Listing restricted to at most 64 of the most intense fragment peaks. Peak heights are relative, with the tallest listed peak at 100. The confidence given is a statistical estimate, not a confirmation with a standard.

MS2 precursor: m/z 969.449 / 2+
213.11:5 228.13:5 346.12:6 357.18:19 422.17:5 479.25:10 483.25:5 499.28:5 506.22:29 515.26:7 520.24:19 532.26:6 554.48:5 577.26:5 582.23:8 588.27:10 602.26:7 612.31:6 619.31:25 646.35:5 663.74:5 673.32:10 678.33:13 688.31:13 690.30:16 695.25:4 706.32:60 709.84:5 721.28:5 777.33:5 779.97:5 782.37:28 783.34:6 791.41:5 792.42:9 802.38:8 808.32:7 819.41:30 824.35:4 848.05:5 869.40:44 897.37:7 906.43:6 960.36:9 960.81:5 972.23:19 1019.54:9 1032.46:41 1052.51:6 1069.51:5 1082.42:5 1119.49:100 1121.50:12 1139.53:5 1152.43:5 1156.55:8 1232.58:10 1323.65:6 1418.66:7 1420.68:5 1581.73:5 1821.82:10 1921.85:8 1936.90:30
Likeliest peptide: NLEYWISYSYIDSER [0.99]
Monoisotopic mass: 1936.8843 Da | Matched intensity: 60%
Assigned peaks:
357.18  b3
506.22  y4
520.24  b4
619.31  y5
678.33  a5
688.31  b5-H2O
706.32  b5
709.84  y11 2+
782.37  y6
791.41  a6
802.38  b6-NH3
819.41  b6
869.40  y7
906.43  b7
1032.46  y8
1069.51  b8
1119.49  y9
1156.55  b9
1232.58  y10
1418.66  y11
1581.73  y12

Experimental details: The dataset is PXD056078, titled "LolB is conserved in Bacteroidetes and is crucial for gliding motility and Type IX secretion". Sample organism: Flavobacterium johnsoniae. Protein digestion was performed with trypsin. The instrument in this experiment was timsTOF Pro.